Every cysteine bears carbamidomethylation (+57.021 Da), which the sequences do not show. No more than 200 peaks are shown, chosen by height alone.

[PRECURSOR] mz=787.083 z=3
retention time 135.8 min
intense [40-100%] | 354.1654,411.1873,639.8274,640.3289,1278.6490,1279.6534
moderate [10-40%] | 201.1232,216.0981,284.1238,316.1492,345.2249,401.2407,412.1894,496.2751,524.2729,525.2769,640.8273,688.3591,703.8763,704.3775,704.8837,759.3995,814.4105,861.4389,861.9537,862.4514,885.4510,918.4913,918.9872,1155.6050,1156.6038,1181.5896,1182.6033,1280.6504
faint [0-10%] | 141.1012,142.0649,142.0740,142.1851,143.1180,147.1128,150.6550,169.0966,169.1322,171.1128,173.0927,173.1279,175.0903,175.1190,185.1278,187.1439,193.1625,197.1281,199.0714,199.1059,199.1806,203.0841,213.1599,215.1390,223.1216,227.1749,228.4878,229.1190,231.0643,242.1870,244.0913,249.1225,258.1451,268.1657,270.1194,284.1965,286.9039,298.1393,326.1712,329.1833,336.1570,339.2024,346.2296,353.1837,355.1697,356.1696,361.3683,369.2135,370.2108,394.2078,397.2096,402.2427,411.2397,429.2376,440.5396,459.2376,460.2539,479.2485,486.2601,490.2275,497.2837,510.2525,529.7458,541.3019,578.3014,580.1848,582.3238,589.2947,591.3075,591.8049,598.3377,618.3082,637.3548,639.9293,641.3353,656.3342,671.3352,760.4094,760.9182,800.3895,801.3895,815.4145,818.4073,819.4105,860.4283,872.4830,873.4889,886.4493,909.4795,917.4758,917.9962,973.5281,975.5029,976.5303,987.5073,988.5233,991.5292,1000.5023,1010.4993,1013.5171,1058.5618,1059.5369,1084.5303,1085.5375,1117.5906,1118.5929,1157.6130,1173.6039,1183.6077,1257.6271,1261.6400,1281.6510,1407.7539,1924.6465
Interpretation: SQLVDQFVSSLPADIAVEDGIR, 90%
Modified residues: none
Chemical formula: C103H167N27O36
Explained intensity: 20%
Species: Bdellovibrio bacteriovorus
Labelled peaks: y_1 at 175.12; b_2-17 at 199.07; b_2 at 216.10; internal PAD at 284.12; internal IAV at 284.20; b_3 at 329.18; y_3 at 345.22; y_3+i at 346.23; internal SLPA at 369.21; internal LPAD at 397.21; y_4 at 460.25; internal VDQF at 490.23; y_11^2 at 578.30; y_5 at 589.29; b_6 at 671.34; y_6 at 688.36; y_7 at 759.40; y_7+i at 760.41; b_7-18 at 800.39; b_7-18+i at 801.39; b_7 at 818.41; b_7+i at 819.41; y_8 at 872.48; y_8+i at 873.49; b_8 at 917.48; y_9 at 987.51; y_10 at 1058.56; y_11 at 1155.61; y_11+i at 1156.60; y_11+2i at 1157.61

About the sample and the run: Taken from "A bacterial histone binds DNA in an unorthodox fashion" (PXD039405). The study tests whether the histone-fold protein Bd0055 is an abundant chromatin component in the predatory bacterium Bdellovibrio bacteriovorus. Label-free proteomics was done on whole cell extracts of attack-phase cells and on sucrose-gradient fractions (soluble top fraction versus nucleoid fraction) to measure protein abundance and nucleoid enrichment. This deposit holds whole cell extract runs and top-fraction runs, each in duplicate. Conditions of this sample: organism: Bdellovibrio bacteriovorus; material: cells; extract: whole cell extract; method: Q Exactive, HCD, 120 min gradient. The proteins had been digested by trypsin. Peptide fragmentation: HCD.